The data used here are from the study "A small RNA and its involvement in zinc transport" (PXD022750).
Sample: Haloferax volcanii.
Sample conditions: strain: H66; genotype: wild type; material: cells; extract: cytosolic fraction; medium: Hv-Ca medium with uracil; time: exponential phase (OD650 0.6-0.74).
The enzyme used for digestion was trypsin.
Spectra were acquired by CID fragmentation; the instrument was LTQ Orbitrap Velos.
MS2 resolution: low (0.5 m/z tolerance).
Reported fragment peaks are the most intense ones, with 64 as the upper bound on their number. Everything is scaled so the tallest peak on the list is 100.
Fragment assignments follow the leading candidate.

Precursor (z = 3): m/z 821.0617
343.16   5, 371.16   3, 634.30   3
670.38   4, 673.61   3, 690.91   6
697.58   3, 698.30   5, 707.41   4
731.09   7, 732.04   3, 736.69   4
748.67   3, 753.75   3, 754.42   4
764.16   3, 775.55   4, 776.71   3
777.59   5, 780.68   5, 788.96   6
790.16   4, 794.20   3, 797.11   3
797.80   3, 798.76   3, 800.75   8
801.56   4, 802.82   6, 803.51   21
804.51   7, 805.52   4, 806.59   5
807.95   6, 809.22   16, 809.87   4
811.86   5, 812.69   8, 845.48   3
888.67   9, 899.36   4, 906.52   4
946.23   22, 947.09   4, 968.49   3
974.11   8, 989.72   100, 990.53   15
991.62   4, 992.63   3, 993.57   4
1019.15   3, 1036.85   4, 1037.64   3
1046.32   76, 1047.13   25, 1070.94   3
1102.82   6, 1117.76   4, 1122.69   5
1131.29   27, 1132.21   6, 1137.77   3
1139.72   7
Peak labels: [(371.16, "b4"), (809.22, "b15 2+"), (845.48, "y8"), (888.67, "y16 2+"), (946.23, "y17 2+"), (989.72, "y18 2+"), (1046.32, "y19 2+"), (1131.29, "y21 2+")]
Sequences that fit:
  AEGLLSDESVDEFSHAAEQLSVK: 90%
Elemental formula: C105H165N27O41
Monoisotopic mass: 2460.1656 Da
Precursor error: -1.0 ppm
Explained intensity: 47%